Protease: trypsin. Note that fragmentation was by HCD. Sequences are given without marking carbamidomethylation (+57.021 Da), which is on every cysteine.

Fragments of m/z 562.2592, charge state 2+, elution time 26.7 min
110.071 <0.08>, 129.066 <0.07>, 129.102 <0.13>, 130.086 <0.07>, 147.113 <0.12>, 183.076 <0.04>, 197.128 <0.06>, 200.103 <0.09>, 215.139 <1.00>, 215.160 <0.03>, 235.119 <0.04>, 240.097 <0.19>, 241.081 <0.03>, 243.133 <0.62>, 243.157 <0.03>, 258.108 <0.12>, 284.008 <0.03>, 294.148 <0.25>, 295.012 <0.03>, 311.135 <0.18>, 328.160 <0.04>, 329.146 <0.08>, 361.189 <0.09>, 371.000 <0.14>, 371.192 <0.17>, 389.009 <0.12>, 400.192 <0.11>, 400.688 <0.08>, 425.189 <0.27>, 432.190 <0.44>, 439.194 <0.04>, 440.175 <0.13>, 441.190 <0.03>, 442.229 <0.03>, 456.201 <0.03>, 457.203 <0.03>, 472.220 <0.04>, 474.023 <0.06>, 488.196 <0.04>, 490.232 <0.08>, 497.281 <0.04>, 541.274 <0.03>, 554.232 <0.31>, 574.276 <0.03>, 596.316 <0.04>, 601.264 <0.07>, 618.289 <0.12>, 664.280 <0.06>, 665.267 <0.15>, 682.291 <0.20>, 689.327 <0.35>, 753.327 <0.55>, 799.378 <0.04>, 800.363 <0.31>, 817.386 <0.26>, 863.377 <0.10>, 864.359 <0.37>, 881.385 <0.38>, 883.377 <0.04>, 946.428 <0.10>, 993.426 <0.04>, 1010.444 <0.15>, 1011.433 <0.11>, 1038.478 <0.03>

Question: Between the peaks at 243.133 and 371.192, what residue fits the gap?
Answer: The gap amounts to 128.059; the matching residue is glutamine (Q) at residue mass 128.059.

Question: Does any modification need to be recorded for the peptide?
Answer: Yes, namely oxidation on M8.

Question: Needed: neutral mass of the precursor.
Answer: In daltons, 1122.504, from (m/z − 1.00728) × 2.

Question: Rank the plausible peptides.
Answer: LEQAQEMM[+15.9949]K (highly likely)

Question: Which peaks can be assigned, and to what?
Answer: {"129.10": "y1-18", "130.09": "y1-17", "147.11": "y1", "200.10": "internal-QA", "215.14": "a2", "240.10": "internal-EQ-18", "243.13": "b2", "258.11": "internal-EQ", "294.15": "y2", "311.14": "internal-EQA-18", "328.16": "internal-QAQ", "329.15": "internal-EQA", "361.19": "y3-64", "371.19": "b3", "425.19": "y3", "432.19": "y7-18(2+)", "442.23": "b4", "457.20": "internal-EQAQ", "490.23": "y4-64", "554.23": "y4", "618.29": "y5-64", "664.28": "y5-18", "665.27": "y5-17", "682.29": "y5", "689.33": "y6-64", "753.33": "y6", "817.39": "y7-64", "863.38": "y7-18", "864.36": "y7-17", "881.39": "y7", "946.43": "y8-64"}

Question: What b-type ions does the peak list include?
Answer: b2, b3 and b4.

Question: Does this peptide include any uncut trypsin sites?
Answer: No missed cleavages.

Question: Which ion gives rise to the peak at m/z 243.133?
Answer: The m/z 243.133 peak is b2, meaning the first 2 residues (LE), charge 1+.

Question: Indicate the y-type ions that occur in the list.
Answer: y1, y2, y3, y4, y5, y6 and y7.